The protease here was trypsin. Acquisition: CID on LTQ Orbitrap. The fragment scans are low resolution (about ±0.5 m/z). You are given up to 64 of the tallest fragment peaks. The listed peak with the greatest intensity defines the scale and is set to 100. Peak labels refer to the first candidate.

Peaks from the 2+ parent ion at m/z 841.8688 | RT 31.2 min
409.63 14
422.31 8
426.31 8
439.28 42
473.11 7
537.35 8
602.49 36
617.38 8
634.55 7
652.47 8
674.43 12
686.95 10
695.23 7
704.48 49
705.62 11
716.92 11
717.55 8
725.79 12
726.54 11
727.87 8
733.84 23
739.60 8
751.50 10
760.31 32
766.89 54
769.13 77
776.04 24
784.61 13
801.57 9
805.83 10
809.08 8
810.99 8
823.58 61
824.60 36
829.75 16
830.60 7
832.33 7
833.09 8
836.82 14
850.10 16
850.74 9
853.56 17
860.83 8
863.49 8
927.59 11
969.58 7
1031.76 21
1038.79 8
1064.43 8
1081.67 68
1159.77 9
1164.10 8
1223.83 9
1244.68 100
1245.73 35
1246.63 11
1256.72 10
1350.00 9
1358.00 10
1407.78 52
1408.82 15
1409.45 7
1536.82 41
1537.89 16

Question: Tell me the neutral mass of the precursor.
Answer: 1681.723 Da [(m/z − 1.00728) × 2].

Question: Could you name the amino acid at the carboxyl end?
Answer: Q, glutamine.

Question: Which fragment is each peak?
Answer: 439.28 y3, 602.49 y4, 537.35 b5, 652.47 b6, 739.60 b7, 853.56 b8, 1081.67 b10, 1244.68 b11, 1407.78 b12, 704.48 b12 2+, 1536.82 b13, 769.13 b13 2+, 422.31 y3-NH3, 927.59 y7-NH3, 1256.72 y10-H2O, 634.55 b6-H2O, 833.09 p-H2O 2+, 1245.73 b11 M+1, 1408.82 b12 M+1, 1537.89 b13 M+1

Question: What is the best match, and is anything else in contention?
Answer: HISAQDSNDLYYEQ
P(correct): 0.99

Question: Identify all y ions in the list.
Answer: y3 and y4.

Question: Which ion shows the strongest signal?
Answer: The signal at m/z 1244.68 is annotated b11: the first 11 residues (HISAQDSNDLY), charge 1+.